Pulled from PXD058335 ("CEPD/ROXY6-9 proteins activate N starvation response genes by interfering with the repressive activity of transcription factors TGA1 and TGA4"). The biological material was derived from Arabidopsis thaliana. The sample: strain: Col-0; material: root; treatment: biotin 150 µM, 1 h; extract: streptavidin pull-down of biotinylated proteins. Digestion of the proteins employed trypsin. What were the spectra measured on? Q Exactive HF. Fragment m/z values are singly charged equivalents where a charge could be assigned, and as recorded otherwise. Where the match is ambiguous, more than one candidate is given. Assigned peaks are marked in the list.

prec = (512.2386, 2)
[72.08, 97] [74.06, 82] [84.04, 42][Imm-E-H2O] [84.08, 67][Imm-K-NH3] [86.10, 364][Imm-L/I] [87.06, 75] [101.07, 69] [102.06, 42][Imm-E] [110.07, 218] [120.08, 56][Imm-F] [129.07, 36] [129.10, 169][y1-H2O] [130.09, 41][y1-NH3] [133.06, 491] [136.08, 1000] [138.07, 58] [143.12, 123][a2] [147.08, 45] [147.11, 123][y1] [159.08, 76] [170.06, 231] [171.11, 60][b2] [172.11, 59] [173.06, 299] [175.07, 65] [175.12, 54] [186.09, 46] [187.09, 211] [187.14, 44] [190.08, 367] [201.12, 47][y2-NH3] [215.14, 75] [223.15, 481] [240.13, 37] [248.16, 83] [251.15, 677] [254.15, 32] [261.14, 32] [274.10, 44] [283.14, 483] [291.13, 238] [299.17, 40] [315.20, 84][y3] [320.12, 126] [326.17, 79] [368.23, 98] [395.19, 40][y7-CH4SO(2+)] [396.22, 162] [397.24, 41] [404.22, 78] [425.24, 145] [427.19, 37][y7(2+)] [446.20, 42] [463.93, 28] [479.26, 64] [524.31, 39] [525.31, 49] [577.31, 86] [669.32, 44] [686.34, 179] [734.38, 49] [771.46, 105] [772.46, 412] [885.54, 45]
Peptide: GLM(ox)EFDPAK
Estimated confidence: fairly confident, 90%
Not ruled out: -
Calculated mass: 1022.4743 Da
Explained intensity: 14%
Backbone bonds with an ion: 3 of 8
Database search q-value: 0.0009
Measured neutral mass: 1022.463 Da
Order not shown by the fragments: G1-L2, M3-D6, P7-A8